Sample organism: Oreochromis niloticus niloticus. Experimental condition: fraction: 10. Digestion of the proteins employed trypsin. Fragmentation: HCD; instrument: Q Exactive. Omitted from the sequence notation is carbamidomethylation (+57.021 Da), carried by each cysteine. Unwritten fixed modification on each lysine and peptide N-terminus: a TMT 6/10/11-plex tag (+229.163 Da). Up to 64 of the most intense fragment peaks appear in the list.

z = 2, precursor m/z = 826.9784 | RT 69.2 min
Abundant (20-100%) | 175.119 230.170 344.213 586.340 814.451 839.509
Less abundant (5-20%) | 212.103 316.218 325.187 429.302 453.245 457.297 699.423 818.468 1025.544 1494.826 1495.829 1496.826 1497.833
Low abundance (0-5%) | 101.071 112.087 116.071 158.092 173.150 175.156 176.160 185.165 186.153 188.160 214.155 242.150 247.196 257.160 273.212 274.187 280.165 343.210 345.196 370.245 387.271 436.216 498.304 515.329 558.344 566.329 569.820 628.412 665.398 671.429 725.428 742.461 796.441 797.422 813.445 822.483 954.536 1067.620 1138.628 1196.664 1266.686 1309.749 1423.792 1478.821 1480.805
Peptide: NLEIDPNIQLVR (0.99)
Mods: only the fixed ones
Monoisotopic mass: 1651.9460 Da
Bonds covered: 11 of 11
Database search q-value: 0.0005
From protein: Keratin 8 (krt8, I3JRI8)
Protein's organism: Oreochromis niloticus
Observed mass: 1651.942 Da
Cleavage: one end was not made by the enzyme
Stretches of unproven order: none
Fragment annotation: 101.071: immonium Q, 112.087: immonium R-NH3, 158.092: y1-NH3, 175.119: y1, 212.103: internal-PN, 214.155: internal-IQ-CO, 230.170: tag ion, 242.150: internal-IQ, 257.160: y2-NH3, 274.187: y2, 316.218: a1, 325.187: internal-PNI, 344.213: b1, 370.245: y3-NH3, 387.271: y3, 429.302: a2, 453.245: internal-PNIQ, 457.297: b2, 498.304: y4-NH3, 515.329: y4, 558.344: a3, 566.329: internal-PNIQL, 586.340: b3, 628.412: y5, 665.398: internal-PNIQLV, 671.429: a4, 699.423: b4, 725.428: y6-NH3, 742.461: y6, 796.441: b5-H2O, 797.422: b5-NH3, 814.451: b5, 818.468: precursor-NH3(2+), 822.483: y7-NH3, 839.509: y7, 954.536: y8, 1025.544: b7, 1067.620: y9, 1138.628: b8, 1196.664: y10, 1266.686: b9, 1309.749: y11